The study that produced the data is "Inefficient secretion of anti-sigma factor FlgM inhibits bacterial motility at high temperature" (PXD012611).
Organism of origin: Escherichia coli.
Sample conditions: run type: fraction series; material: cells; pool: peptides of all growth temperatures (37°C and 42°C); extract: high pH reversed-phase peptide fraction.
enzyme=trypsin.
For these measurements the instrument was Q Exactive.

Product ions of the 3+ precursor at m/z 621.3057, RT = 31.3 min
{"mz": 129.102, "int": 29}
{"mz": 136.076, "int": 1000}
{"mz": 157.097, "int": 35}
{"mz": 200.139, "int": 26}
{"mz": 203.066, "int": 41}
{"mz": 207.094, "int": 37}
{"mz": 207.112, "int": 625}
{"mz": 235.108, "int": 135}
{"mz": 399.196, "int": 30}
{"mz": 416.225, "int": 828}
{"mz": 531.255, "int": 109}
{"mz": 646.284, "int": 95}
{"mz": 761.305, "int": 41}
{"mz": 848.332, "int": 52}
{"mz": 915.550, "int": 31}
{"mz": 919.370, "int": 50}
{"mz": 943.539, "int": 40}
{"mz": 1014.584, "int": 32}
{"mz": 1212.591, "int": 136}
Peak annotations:
y4: 416.225
y5: 531.255
y6: 646.284
y7: 761.305
y8: 848.332
y9: 919.370
b2: 235.108
b9: 943.539
b10: 1014.584
y4-17: 399.196
a2: 207.112
int GV-28: 129.102
int GV: 157.097
int SD: 203.066
Y immonium: 136.076
Proposed sequence: AYSGVRPLVASDDDPSGR (prob. 90%)
Monoisotopic mass: 1860.8966 Da
Precursor mass error: -0.7 ppm
Protein: Anaerobic glycerol-3-phosphate dehydrogenase subunit A (glpA, P0A9C1)
Taxon: Escherichia coli
Order not fixed by the main ion series: A1-Y2, S3-V9, P15-R18